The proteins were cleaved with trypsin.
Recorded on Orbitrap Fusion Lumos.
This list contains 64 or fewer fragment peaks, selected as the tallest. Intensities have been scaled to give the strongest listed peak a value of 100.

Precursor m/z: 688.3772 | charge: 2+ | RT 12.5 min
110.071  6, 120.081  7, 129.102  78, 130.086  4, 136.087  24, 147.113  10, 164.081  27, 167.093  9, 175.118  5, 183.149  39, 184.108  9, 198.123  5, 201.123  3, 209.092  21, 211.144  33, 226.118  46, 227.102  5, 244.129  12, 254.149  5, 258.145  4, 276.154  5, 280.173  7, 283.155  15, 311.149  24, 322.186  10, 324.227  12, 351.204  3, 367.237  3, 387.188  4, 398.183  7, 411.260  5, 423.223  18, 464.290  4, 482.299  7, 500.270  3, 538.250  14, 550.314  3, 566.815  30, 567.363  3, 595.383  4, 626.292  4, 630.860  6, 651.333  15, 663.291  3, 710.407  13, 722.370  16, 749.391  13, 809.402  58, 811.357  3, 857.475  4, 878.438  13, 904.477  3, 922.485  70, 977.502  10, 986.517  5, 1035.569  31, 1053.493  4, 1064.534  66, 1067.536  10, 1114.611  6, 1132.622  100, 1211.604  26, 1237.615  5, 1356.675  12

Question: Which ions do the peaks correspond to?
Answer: 147.113 [y1] | 276.154 [y2] | 423.223 [y3] | 538.250 [y4] | 651.333 [y5] | 722.370 [y6] | 809.402 [y7] | 922.485 [y8] | 1035.569 [y9] | 1132.622 [y10] | 566.815 [y10 2+] | 630.860 [y11 2+] | 244.129 [b2] | 129.102 [y1-H2O] | 130.086 [y1-NH3] | 258.145 [y2-H2O] | 904.477 [y8-H2O] | 1114.611 [y10-H2O] | 226.118 [b2-H2O] | 227.102 [b2-NH3] | 183.149 [PL-CO internal] | 201.123 [LS internal] | 211.144 [PL internal] | 324.227 [PLL internal] | 387.188 [SALD internal] | 411.260 [PLLS internal] | 482.299 [PLLSA internal] | 595.383 [PLLSAL internal] | 120.081 [Imm-F]

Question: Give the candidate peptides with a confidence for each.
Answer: DKPLLSALDFEK, 99%

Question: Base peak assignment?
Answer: The peak at m/z 1132.622 comes from y10, that is, the last 10 residues (PLLSALDFEK), charge 1+.

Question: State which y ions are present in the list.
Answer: y1, y2, y3, y4, y5, y6, y7, y8, y9, y10 and y11.

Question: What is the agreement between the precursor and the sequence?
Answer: Calc. m/z 688.3770, error +0.3 ppm.